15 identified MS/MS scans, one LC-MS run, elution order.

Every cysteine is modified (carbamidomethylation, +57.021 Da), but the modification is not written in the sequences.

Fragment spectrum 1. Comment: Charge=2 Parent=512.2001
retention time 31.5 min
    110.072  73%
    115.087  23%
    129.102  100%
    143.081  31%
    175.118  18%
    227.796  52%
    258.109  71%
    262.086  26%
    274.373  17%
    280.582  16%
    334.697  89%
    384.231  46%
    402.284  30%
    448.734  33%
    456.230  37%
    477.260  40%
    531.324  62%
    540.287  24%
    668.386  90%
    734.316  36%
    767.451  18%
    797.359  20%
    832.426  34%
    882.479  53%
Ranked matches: {"CEYDGSHR": "90%"}
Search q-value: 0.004
Organism: Mus musculus
Order not fixed by the main ion series: C1-E2, Y3-D4, G5-H7
Annotation: immonium H = 110.072 | y1 = 175.118 | a2 = 262.086 | y4 = 456.230 | y6 = 734.316

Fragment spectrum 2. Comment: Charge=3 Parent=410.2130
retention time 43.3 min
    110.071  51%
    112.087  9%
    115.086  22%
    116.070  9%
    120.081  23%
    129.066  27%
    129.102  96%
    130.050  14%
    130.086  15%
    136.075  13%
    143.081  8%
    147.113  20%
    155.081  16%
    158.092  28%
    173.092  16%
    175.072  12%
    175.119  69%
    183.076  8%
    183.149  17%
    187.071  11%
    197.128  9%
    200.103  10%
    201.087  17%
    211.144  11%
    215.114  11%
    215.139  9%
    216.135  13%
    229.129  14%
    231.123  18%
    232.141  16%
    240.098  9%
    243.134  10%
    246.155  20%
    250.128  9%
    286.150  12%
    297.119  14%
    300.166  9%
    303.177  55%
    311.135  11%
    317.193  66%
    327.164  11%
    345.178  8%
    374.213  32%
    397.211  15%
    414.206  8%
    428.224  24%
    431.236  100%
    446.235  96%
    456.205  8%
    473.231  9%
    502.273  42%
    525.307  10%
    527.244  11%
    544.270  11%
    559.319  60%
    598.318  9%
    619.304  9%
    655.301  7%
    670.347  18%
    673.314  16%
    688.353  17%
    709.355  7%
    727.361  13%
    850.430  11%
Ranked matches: {"DSKPLGEAGAAGR": "99%"}
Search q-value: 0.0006
Organism: Mus musculus
Order not fixed by the main ion series: D1-G6
Annotation: immonium R-17 = 112.087 | y1-17 = 158.092 | a2 = 175.072 | y1 = 175.119 | internal-AGA = 200.103 | y2-17 = 215.114 | y2 = 232.141 | y3-17 = 286.150 | y3 = 303.177 | y4 = 374.213 | internal-PLGE = 397.211 | y5-17 = 414.206 | y5 = 431.236 | y6 = 502.273 | b6 = 598.318 | b7-18 = 709.355 | b7 = 727.361

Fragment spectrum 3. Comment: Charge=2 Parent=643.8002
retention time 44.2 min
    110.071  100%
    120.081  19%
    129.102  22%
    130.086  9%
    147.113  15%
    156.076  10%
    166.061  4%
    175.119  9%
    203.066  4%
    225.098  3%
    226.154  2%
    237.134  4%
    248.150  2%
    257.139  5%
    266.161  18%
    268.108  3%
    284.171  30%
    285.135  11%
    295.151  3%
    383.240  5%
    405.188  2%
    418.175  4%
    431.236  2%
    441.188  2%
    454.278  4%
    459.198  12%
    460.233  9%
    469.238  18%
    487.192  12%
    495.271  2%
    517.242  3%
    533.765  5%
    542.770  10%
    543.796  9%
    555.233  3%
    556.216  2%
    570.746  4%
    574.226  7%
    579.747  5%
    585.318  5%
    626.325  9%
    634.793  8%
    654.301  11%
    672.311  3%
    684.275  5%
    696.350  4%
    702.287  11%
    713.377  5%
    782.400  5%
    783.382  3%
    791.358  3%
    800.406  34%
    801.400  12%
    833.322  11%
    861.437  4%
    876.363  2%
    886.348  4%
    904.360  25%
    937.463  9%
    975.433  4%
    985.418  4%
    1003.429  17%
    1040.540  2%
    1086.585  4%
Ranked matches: {"SDFHSQMAVHK": "99%"}
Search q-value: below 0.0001
Organism: Mus musculus
Order not fixed by the main ion series: S1-D2
Annotation: immonium H = 110.071 | immonium F = 120.081 | y1-18 = 129.102 | y1-17 = 130.086 | y1 = 147.113 | b2 = 203.066 | internal-HS = 225.098 | internal-VH = 237.134 | internal-FH-28 = 257.139 | y2-18 = 266.161 | y2 = 284.171 | internal-FH = 285.135 | y3 = 383.240 | internal-SQMA = 418.175 | y4 = 454.278 | a4 = 459.198 | y8-18(2+) = 460.233 | y8(2+) = 469.238 | b4 = 487.192 | y9-18(2+) = 533.765 | y9(2+) = 542.770 | b5-18 = 556.216 | b10(2+) = 570.746 | b5 = 574.226 | y5 = 585.318 | prec-18(2+) = 634.793 | b6-18 = 684.275 | y6-17 = 696.350 | b6 = 702.287 | y6 = 713.377 | y7-18 = 782.400 | y7-17 = 783.382 | y7 = 800.406 | b7 = 833.322 | a8 = 876.363 | b8-18 = 886.348 | b8 = 904.360 | y8 = 937.463 | a9 = 975.433 | b9-18 = 985.418 | b9 = 1003.429

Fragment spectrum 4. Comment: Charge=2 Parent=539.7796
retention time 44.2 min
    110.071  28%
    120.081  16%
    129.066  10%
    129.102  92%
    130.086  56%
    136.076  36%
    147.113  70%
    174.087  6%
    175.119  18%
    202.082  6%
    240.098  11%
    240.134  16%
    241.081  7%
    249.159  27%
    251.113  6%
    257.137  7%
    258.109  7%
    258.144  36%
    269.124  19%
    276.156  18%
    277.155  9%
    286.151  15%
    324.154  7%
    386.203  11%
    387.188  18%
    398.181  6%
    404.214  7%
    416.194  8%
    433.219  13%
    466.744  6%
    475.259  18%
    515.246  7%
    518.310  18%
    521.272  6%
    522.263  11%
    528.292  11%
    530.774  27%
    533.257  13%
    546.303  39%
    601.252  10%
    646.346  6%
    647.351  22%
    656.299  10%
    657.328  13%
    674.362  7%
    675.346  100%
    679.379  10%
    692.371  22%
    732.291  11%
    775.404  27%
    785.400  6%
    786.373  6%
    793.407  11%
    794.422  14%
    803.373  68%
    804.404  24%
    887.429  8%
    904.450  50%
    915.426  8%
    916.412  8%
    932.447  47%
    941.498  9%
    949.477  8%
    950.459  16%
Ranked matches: {"ERFIEQEK": "99%"}
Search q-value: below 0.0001
Organism: Mus musculus
Order not fixed by the main ion series: none
Annotation: immonium F = 120.081 | y1-18 = 129.102 | y1-17 = 130.086 | y1 = 147.113 | internal-EQ-18 = 240.098 | internal-EQ = 258.109 | y2-18 = 258.144 | b2-17 = 269.124 | y2 = 276.156 | b2 = 286.151 | y3-18 = 386.203 | y3-17 = 387.188 | y3 = 404.214 | b3-17 = 416.194 | b3 = 433.219 | y7-17(2+) = 466.744 | y7(2+) = 475.259 | y4-18 = 515.246 | a4 = 518.310 | b4-18 = 528.292 | prec-18(2+) = 530.774 | y4 = 533.257 | b4 = 546.303 | y5 = 646.346 | a5 = 647.351 | b5-18 = 657.328 | b5 = 675.346 | y6-18 = 775.404 | b6-18 = 785.400 | b6-17 = 786.373 | y6 = 793.407 | a7 = 904.450 | b7-17 = 915.426 | b7 = 932.447

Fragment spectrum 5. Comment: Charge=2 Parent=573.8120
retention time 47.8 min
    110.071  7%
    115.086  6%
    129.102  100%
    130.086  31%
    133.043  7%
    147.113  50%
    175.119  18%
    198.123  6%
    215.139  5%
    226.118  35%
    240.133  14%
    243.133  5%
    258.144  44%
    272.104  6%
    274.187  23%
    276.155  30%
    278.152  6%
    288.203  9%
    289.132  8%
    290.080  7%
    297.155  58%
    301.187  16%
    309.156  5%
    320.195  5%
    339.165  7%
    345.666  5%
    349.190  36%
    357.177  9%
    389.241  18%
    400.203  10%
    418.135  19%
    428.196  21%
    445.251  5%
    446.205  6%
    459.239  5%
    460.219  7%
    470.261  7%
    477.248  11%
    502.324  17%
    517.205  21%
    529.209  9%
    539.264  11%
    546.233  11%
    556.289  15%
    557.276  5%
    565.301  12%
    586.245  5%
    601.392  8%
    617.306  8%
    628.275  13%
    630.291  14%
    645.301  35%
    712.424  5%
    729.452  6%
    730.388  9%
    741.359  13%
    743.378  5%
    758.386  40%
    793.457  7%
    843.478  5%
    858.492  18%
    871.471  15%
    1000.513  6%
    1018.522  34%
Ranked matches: {"KCEQVLIEK": "99%"}
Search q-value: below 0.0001
Organism: Mus musculus
Order not fixed by the main ion series: none
Annotation: y1-18 = 129.102 | y1-17 = 130.086 | immonium C(cam) = 133.043 | y1 = 147.113 | internal-IE-28 = 215.139 | internal-IE = 243.133 | y2-18 = 258.144 | b2-17 = 272.104 | y2 = 276.155 | b2 = 289.132 | internal-CE = 290.080 | internal-EQV-18 = 339.165 | internal-EQV = 357.177 | y3 = 389.241 | internal-EQVL = 470.261 | y4 = 502.324 | internal-CEQV = 517.205 | b4-17 = 529.209 | b4 = 546.233 | prec-17(2+) = 565.301 | y5 = 601.392 | a5 = 617.306 | b5-17 = 628.275 | b5 = 645.301 | y6-17 = 712.424 | y6 = 729.452 | a6 = 730.388 | b6-17 = 741.359 | b6 = 758.386 | a7 = 843.478 | y7 = 858.492 | b7 = 871.471 | b8 = 1000.513 | y8 = 1018.522

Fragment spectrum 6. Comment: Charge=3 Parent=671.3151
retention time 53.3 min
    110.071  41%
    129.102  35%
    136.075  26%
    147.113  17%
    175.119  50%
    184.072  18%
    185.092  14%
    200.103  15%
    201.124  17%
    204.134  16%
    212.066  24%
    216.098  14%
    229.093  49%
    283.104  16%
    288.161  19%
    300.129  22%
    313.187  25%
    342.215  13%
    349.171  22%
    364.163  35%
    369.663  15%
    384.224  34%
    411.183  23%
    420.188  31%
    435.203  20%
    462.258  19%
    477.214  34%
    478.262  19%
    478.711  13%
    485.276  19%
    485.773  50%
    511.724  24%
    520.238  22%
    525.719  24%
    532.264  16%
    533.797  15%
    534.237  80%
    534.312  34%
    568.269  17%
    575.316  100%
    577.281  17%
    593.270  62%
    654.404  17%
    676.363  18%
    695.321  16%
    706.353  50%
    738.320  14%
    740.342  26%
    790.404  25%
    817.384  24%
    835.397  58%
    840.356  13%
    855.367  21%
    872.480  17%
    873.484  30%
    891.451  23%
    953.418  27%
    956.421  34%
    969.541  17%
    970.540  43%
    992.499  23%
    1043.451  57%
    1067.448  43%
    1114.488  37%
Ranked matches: {"QPETYHTYTTNTPTTTR": "90%"}
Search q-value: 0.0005
Organism: Mus musculus
Order not fixed by the main ion series: Q1-Y8
Annotation: immonium H = 110.071 | immonium Y = 136.075 | y1 = 175.119 | y5(2+) = 288.161 | b6-18(2+) = 369.663 | b7-18(2+) = 420.188 | y4 = 478.262 | y5 = 575.316 | y6 = 676.363 | b6-18 = 738.320 | y7 = 790.404 | b7-17 = 840.356 | y8 = 891.451 | y9 = 992.499
Likely co-fragmented peptide: NNASTDYDLSDK, 2+, precursor 671.79. Ions: y1 = 147.113 | b2 = 229.093 | b3 = 300.129 | y3 = 349.171 | y4 = 462.258 | y5 = 577.281 | y6 = 740.342 | y7 = 855.367 | y8 = 956.421 | y9 = 1043.451 | y10 = 1114.488

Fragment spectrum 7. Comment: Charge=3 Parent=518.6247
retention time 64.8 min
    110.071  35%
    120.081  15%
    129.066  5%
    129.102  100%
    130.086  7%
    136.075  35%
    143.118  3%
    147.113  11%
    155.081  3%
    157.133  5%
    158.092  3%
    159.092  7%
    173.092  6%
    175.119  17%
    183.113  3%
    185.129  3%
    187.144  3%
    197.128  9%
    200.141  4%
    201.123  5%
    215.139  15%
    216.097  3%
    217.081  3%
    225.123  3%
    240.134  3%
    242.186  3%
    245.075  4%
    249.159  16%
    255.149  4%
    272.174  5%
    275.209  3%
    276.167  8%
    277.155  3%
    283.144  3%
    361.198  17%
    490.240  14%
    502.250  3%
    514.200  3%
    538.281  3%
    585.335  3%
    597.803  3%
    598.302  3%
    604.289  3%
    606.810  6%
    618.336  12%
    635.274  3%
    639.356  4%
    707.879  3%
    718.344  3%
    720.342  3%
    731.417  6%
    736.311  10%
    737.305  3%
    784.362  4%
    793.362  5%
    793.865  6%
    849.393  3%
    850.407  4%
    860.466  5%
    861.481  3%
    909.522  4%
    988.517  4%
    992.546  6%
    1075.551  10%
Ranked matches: {"YIATITDKEMLKK": "90%"}
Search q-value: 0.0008
Organism: Mus musculus
Order not fixed by the main ion series: Y1-I2, A3-I5, T6-L11
Annotation: y1-18 = 129.102 | y1-17 = 130.086 | immonium Y = 136.075 | y1 = 147.113 | a2 = 249.159 | y2 = 275.209 | b2 = 277.155 | y11(2+) = 639.356 | y8 = 992.546
Likely co-fragmented peptide: LKELDEEHSQELKEWR, 4+, precursor 518.01. Ions: y1 = 175.119 | b2 = 242.186 | y2 = 361.198 | y3 = 490.240 | y4 = 618.336 | y5 = 731.417 | y6 = 860.466 | y7 = 988.517 | y8 = 1075.551

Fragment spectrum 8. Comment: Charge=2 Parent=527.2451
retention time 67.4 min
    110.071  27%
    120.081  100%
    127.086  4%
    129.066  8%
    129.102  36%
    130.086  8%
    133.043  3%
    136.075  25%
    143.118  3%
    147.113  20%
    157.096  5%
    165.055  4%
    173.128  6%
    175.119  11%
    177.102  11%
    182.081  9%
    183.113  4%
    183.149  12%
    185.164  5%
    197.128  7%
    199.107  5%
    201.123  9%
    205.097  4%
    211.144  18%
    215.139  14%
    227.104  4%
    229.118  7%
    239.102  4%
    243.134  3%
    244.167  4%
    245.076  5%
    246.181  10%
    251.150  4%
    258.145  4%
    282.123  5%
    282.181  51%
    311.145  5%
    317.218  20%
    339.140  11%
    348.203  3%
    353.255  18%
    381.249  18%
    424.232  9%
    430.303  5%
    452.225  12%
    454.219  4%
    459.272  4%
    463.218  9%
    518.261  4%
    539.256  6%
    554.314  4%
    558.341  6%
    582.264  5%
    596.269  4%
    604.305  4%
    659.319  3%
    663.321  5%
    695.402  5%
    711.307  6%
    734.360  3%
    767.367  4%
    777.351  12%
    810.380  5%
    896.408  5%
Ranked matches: {"KEAEEEYR": "90%"}
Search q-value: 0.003
Organism: Mus musculus
Order not fixed by the main ion series: K1-E2, A3-E4, E5-Y7
Annotation: immonium Y = 136.075 | y1 = 175.119 | b2 = 258.145 | y4 = 596.269

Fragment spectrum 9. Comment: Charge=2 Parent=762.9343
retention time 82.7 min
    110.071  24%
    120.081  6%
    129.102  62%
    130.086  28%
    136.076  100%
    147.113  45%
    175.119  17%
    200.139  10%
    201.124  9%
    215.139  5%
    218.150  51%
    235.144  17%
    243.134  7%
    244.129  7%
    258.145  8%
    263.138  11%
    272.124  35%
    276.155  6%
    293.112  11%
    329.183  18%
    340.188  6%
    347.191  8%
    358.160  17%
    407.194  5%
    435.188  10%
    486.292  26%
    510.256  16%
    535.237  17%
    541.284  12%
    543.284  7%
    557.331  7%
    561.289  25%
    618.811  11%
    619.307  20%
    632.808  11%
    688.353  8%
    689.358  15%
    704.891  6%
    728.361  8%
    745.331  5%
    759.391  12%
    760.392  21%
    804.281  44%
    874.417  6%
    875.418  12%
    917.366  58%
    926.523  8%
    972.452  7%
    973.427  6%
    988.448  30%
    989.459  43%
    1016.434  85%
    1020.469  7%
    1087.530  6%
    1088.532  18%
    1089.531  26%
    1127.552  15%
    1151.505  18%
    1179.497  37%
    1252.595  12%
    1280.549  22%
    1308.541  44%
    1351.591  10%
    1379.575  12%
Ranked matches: {"LEDLKQQLAPLEK": "90%"}
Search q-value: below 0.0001
Organism: Mus musculus
Order not fixed by the main ion series: L1-E2, L4-K5, Q6-L8, P10-L11
Annotation: y1-18 = 129.102 | y1-17 = 130.086 | y1 = 147.113 | a2 = 215.139 | b2 = 243.134 | y2-18 = 258.145 | y2 = 276.155 | b3 = 358.160 | y4 = 486.292 | y5 = 557.331 | y8 = 926.523

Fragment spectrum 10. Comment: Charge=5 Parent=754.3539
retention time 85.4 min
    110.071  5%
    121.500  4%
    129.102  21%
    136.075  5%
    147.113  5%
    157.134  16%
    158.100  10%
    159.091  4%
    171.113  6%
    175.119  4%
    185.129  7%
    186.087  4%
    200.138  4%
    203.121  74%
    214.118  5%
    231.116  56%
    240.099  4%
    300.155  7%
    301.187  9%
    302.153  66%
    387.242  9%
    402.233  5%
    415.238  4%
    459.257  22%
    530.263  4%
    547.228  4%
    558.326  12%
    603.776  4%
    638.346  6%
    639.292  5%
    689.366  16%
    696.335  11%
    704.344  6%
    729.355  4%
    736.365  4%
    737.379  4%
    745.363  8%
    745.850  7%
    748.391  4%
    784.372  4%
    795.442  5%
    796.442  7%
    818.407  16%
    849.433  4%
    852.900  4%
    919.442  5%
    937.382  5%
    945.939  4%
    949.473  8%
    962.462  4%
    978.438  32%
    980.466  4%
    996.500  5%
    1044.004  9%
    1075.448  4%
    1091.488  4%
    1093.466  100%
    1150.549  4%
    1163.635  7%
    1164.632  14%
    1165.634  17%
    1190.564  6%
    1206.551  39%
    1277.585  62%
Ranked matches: {"EWAEHSSQLEEQQVPVWHSAVDTNMTGHEHIR": "90%"}
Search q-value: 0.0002
Organism: Mus musculus
Order not fixed by the main ion series: E1-Q13, P15-V16, S19-N24, G27-I31
Annotation: immonium H = 110.071 | immonium W = 159.091 | y1 = 175.119 | y18(3+) = 696.335 | y19(3+) = 729.355 | y6 = 748.391 | y14(2+) = 784.372 | y7 = 849.433 | y15(2+) = 852.900 | b8-18 = 937.382 | y16(2+) = 945.939 | y8-18 = 962.462 | y8 = 980.466 | y18(2+) = 1044.004 | y22-17(2+) = 1277.585

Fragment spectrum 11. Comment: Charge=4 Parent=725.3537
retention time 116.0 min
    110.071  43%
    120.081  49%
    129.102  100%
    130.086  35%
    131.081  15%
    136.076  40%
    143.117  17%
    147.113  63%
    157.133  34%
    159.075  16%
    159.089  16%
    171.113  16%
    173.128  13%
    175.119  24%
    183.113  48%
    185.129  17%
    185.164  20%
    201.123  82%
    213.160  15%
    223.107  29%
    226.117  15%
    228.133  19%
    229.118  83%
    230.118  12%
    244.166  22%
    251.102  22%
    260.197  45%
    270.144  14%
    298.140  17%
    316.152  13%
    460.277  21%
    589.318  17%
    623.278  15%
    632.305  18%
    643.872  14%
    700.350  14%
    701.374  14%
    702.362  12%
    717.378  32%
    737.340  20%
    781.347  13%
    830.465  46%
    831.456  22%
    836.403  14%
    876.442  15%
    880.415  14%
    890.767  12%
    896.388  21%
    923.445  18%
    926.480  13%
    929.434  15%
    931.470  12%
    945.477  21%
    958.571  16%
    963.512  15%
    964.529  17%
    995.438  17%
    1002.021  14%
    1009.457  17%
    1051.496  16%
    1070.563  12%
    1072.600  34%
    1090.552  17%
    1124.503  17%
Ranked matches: {"LDSAEDQHLVEMEDTLNKLQEAEIK": "99%"}
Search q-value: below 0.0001
Organism: Mus musculus
Order not fixed by the main ion series: L1-D2, A4-Q7, V10-E13, T15-L16, N17-K18, A22-E23
Annotation: immonium H = 110.071 | y1-18 = 129.102 | y1-17 = 130.086 | internal-SA-28 = 131.081 | y1 = 147.113 | internal-SA = 159.075 | internal-LV-28 = 185.164 | a2 = 201.123 | internal-LV = 213.160 | internal-LN = 228.133 | b2 = 229.118 | y2 = 260.197 | b3-18 = 298.140 | b3 = 316.152 | y4 = 460.277 | y5 = 589.318 | y11(2+) = 643.872 | y6-17 = 700.350 | y12(2+) = 701.374 | y6 = 717.378 | y7 = 830.465 | b23(3+) = 880.415 | y23(3+) = 890.767 | y16(2+) = 945.477 | y17(2+) = 1002.021 | b9 = 1009.457 | y18(2+) = 1070.563 | y9 = 1072.600

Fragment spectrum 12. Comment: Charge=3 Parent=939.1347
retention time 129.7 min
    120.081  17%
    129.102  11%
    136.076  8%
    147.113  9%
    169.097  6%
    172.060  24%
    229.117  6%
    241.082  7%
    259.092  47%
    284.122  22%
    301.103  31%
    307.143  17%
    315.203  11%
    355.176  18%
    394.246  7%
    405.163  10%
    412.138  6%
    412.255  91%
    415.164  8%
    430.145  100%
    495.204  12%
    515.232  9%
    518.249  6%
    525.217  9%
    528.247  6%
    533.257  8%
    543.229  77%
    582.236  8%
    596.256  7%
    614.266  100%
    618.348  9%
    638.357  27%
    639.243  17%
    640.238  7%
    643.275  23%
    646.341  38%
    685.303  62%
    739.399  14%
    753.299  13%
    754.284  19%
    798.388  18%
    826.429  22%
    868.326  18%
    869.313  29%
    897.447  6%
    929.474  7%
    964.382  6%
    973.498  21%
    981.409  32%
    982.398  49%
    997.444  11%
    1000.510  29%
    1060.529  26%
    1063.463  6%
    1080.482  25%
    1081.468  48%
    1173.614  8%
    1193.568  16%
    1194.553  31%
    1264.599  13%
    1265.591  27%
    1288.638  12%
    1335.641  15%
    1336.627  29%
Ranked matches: {"KCMLLPWAPADMLDLSFSTPEPPAK": "99%"}
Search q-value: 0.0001
Organism: Mus musculus
Order not fixed by the main ion series: K1-L4, P6-W7, P9-L13, P20-E21, P23-A24
Annotation: immonium F = 120.081 | y1-18 = 129.102 | y1 = 147.113 | internal-PAD = 284.122 | y3 = 315.203 | internal-PWA = 355.176 | y4-18 = 394.246 | internal-CML = 405.163 | y4 = 412.255 | internal-PADM = 415.164 | internal-CMLL = 518.249 | internal-PADML = 528.247 | b4 = 533.257 | a5 = 618.348 | y6 = 638.357 | internal-PADMLD = 643.275 | b5 = 646.341 | y7 = 739.399 | y8 = 826.429 | b7 = 929.474 | y9 = 973.498 | b8 = 1000.510 | y10 = 1060.529 | y11 = 1173.614 | b21-18(2+) = 1193.568 | y12 = 1288.638 | y24-17(2+) = 1335.641

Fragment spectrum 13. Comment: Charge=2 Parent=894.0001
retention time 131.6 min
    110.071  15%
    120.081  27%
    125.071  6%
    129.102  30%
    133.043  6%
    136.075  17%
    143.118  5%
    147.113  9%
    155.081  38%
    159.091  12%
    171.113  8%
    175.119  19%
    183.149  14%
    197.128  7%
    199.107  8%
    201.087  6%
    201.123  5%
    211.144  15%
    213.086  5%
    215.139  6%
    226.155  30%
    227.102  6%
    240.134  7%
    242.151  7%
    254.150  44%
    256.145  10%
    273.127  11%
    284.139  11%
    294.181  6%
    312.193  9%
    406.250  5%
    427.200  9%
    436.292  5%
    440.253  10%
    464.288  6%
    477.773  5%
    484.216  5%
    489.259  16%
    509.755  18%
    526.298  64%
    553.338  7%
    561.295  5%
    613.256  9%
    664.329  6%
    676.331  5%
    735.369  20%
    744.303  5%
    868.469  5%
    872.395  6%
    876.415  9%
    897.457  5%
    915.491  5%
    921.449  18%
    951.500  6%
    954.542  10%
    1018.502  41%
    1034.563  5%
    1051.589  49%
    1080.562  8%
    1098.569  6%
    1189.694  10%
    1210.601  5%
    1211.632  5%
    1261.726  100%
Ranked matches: {"(+42.01)-MVPGVPLPPEIQLAQR": "90%"}
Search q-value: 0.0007
Organism: Mus musculus
Order not fixed by the main ion series: M1-V2, P3-G4, P6-L7, P9-Q15
Annotation: y1 = 175.119 | internal-VPG = 254.150 | b2 = 273.127 | b4 = 427.200 | internal-PGVPL = 464.288 | y8(2+) = 477.773 | y9(2+) = 526.298 | y8 = 954.542 | y9-17 = 1034.563 | y9 = 1051.589 | y11 = 1261.726

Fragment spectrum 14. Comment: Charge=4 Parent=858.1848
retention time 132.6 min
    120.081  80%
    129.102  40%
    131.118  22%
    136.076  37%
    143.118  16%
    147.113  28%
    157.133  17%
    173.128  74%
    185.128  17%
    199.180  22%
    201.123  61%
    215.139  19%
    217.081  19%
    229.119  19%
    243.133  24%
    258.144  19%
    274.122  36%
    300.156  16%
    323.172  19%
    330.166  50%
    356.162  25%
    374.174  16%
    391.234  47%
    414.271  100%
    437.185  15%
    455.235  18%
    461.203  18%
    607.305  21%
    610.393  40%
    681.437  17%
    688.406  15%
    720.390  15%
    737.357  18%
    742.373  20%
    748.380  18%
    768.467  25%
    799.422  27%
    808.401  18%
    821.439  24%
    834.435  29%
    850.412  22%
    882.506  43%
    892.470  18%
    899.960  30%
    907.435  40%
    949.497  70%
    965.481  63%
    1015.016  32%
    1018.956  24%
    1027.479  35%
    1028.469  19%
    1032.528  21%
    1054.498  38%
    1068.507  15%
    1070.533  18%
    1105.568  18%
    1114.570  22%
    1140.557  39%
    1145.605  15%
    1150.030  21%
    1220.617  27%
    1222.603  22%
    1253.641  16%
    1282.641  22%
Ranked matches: {"SLEMLELGLSEAQVMMALSNHLNAVESEKQK": "90%"}
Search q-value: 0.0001
Organism: Mus musculus
Order not fixed by the main ion series: S1-L2, L5-L9, S10-E11, A12-Q13, A17-L18, S19-H21, N23-V25, E26-Q30
Annotation: y1-18 = 129.102 | y1 = 147.113 | a2 = 173.128 | b2 = 201.123 | y2-17 = 258.144 | internal-ELG = 300.156 | b3 = 330.166 | internal-LEM-18 = 356.162 | internal-LEM = 374.174 | b4 = 461.203 | y13(2+) = 742.373 | y6 = 748.380 | y15(2+) = 834.435 | y16(2+) = 899.960 | y17(2+) = 965.481 | y18(2+) = 1015.016 | y9 = 1032.528 | y19-17(2+) = 1070.533 | y20-18(2+) = 1105.568 | y20(2+) = 1114.570 | y10 = 1145.605 | y22(2+) = 1222.603

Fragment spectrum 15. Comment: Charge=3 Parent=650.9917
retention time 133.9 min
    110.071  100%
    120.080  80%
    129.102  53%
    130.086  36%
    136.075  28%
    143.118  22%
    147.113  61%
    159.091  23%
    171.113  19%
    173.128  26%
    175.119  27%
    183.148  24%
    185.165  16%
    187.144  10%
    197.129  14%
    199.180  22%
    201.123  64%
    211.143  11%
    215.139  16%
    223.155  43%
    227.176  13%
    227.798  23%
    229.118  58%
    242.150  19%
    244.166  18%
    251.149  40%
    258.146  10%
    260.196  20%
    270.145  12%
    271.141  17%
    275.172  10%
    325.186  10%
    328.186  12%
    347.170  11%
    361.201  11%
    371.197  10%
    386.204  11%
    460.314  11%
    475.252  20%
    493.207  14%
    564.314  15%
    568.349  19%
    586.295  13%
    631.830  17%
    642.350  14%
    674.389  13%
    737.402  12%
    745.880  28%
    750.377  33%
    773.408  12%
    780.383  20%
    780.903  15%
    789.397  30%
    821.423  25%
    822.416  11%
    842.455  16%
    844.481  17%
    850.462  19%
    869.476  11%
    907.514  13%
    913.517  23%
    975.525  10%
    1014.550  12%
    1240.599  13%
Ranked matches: {"VNGIWALMNMAFQAEQK": "90%"}
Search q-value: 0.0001
Organism: Mus musculus
Order not fixed by the main ion series: V1-G3, I4-M10, F12-Q13, A14-E15
Annotation: immonium F = 120.080 | y1-18 = 129.102 | y1-17 = 130.086 | y1 = 147.113 | immonium W = 159.091 | y2-17 = 258.146 | b3 = 271.141 | y2 = 275.172 | internal-AFQ = 347.170 | y3-18 = 386.204 | y4 = 475.252 | b7-17 = 737.402 | y6 = 750.377 | y7 = 821.423

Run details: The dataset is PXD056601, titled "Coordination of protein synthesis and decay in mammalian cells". Sample source (organism): Mus musculus. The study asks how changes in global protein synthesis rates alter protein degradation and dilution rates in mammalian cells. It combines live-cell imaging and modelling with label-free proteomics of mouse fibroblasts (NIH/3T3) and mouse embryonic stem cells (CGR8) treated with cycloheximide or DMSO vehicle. Peptides were produced with trypsin as the protease. Mass spectrometer Orbitrap Exploris 480, fragmentation HCD.